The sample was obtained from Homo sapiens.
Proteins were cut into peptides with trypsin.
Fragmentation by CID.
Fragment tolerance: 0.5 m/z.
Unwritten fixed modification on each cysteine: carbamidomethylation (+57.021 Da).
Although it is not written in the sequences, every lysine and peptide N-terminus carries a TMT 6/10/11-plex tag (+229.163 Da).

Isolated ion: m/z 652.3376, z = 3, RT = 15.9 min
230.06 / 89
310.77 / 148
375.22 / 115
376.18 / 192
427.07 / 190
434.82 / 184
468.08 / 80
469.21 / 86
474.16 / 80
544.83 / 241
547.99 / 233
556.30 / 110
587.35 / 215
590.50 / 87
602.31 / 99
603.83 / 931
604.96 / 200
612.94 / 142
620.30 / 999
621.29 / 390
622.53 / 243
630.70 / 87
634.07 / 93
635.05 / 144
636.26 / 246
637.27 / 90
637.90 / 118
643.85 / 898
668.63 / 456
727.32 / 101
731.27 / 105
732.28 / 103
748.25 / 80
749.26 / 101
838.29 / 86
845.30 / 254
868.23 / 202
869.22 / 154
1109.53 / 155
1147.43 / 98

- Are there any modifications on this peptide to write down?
  Yes, specifically oxidation on M12.

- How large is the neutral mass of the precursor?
  (m/z − 1.00728) × 3 = 1953.991 Da.

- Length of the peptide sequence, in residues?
  Number of residues: 13.

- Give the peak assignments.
  310.77 is y3^2 | 376.18 is y1 | 434.82 is b6^2 | 474.16 is b2 | 547.99 is b8^2 | 602.31 is y3-H2O or y8^2 | 603.83 is b9^2 | 620.30 is y3 | 621.29 is y3+i | 668.63 is b10^2 | 731.27 is y4-NH3 | 748.25 is y4 | 868.23 is b6

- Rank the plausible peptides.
  EDAHADPEIQPM(ox)K (confidence 99%)